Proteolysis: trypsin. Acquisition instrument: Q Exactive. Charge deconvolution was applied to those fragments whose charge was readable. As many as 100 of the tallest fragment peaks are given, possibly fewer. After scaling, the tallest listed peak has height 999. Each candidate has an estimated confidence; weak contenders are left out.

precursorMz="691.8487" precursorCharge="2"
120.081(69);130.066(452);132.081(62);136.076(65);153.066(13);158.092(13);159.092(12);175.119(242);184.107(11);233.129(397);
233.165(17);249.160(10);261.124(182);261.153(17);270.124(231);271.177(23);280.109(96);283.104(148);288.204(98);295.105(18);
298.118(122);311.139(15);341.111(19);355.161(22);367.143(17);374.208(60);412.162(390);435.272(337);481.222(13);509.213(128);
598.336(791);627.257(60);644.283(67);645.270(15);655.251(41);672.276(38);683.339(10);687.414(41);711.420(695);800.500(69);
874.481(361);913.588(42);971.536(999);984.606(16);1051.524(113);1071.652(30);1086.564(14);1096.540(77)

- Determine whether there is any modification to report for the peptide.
  Yes, this peptide has cyclisation to pyroglutamate on the N-terminus.

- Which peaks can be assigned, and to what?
  175.119 -> y1+ +R | 288.204 -> y2+ +L | 435.272 -> y3+ +F | 598.336 -> y4+ +Y | 711.420 -> y5+ +L | 874.481 -> y6+ +Y | 971.536 -> y7+ +P | 298.118 -> b2+ +(pyro)-QW | 412.162 -> b3+ +N | 509.213 -> b4+ +P | 672.276 -> b5+ +Y | 158.092 -> y1-NH3+ | 271.177 -> y2-NH3+ | 280.109 -> b2-H2O+ | 655.251 -> b5-NH3+ | 270.124 -> a2+ | 481.222 -> a4+ | 644.283 -> a5+ | 683.339 -> prec-NH3++ | 233.129 -> int(PY-CO) | 261.124 -> int(PY) | 311.139 -> int(YF) | 374.208 -> int(PYL) | 120.081 -> imm. F | 136.076 -> imm. Y | 159.092 -> imm. W

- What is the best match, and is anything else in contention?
  (pyro)-QWNPYLYFLR
Match confidence: very high

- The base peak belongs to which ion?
  You are looking at y7+ at m/z 971.536, which corresponds to the last 7 residues (PYLYFLR), charge 1+.